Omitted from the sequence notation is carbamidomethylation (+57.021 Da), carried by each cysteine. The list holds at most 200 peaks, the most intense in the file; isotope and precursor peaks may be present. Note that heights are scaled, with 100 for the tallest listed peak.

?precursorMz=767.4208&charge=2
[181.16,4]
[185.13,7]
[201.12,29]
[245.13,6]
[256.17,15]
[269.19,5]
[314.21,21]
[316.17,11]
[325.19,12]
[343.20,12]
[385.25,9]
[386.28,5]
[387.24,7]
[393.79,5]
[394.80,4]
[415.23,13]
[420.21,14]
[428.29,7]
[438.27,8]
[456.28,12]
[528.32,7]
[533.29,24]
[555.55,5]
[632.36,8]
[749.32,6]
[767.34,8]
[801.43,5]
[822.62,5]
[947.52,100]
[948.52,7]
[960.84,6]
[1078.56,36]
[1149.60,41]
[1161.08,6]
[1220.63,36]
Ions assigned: int(IA) at 185.13; b2 at 201.12; int(PF) at 245.13; int(IAA) at 256.17; b3 at 314.21; int(PFA) at 316.17; y7-H2O²⁺ at 343.20; b4 at 385.25; int(PFAV) at 415.23; y4 at 420.21; a5 at 428.29; b5-H2O at 438.27; b5 at 456.28; int(PFAVI) at 528.32; y5 at 533.29; y6 at 632.36; y9 at 947.52; y9 isotope at 948.52; y10 at 1078.56; y11 at 1149.60; y12 at 1220.63
Proposed peptide: SLIAAMPFAVIGSEK (0.99)
Modifications: none
Calculated mass: 1532.8273 Da
Precursor error: -0.1 ppm
Share of listed intensity explained: 83%
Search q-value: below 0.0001
Precursor neutral mass: 1532.827 Da

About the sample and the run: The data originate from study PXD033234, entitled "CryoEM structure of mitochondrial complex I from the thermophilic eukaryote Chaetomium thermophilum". Taxon: Thermochaetoides thermophila. The sample: material: purified mitochondrial complex I. The proteins were cleaved with trypsin. Tandem mass spectra were obtained on Orbitrap Fusion Lumos by means of HCD fragmentation.